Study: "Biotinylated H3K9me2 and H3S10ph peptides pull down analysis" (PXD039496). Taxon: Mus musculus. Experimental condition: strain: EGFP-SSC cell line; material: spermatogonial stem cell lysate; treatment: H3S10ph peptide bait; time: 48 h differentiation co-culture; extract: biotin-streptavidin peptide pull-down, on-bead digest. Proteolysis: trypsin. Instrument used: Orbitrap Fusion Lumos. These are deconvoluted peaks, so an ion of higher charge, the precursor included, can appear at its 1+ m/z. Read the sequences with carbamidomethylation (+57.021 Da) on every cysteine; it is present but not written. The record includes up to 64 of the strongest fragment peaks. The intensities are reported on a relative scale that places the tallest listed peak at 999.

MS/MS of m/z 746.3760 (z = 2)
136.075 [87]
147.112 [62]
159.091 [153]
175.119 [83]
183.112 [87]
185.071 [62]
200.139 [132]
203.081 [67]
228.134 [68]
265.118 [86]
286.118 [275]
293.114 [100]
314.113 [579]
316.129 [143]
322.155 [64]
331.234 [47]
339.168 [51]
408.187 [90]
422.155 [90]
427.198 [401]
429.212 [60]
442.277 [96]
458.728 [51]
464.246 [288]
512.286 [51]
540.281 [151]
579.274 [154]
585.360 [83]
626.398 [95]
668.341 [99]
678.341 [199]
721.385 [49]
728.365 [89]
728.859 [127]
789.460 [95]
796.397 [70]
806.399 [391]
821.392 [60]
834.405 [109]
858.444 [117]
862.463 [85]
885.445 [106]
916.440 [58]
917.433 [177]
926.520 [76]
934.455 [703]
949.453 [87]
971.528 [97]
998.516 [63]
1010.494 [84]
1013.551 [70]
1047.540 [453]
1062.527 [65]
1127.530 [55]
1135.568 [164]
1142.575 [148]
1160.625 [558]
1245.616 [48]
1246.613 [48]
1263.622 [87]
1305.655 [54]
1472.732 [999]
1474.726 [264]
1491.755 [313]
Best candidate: YEEVLHNLEFAK, 90%
PTMs: none; Theoretical neutral mass: 1490.7405 Da; Precursor error: -2.1 ppm; Bond coverage: 7 of 11; Protein match: Caprin-2 (Caprin2, Q05A80); Organism: Mus musculus; Neutral mass: 1490.737 Da; Order not fixed by the main ion series: Y1-E2, N7-E9, F10-A11
Ion assignments: 136.075 is Imm-Y; 147.112 is y1; 200.139 is y2-H2O; 265.118 is a2; 293.114 is b2; 422.155 is b3; 721.385 is y6; 858.444 is y7; 971.528 is y8; 1127.530 is b9